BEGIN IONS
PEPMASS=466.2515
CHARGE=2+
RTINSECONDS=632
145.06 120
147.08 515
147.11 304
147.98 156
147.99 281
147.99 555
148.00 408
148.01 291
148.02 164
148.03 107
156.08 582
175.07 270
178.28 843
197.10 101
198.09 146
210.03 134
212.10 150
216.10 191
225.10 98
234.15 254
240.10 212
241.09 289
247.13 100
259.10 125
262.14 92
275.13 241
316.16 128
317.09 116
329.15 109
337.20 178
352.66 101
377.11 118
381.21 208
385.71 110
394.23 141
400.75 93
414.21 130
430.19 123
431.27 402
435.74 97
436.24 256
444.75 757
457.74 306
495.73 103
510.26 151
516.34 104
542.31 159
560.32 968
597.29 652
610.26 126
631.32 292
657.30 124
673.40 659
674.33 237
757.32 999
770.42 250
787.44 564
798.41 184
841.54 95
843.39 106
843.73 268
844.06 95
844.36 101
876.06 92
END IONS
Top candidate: (carb)-TNLEQRK
Match probability: 85%
Not ruled out: another sequence or form (15%)
Mods: carbamylation on the N-terminus
Formula: C37H66N14O14
Backbone bonds with an ion: 5 of 6
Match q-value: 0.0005
Stretches of unproven order: Q5-R6
Fragment annotation:
147.11,y1 +K
431.27,y3 +QR
560.32,y4 +E
673.40,y5 +L
337.20,y5^2
787.44,y6 +N
394.23,y6^2
145.06,b1 +(carb)-T
259.10,b2 +N
542.31,y4-H2O
770.42,y6-NH3
385.71,y6-NH3^2
241.09,b2-H2O
457.74,p-NH3^2
414.21,internal-EQR

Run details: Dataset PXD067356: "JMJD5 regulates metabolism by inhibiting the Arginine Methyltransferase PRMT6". Species in the dataset: Homo sapiens and Mus musculus. Sample details: genotype: JMJD5 wild type. Protein cleavage by trypsin. Instrument and fragmentation method: Orbitrap Fusion Lumos, HCD.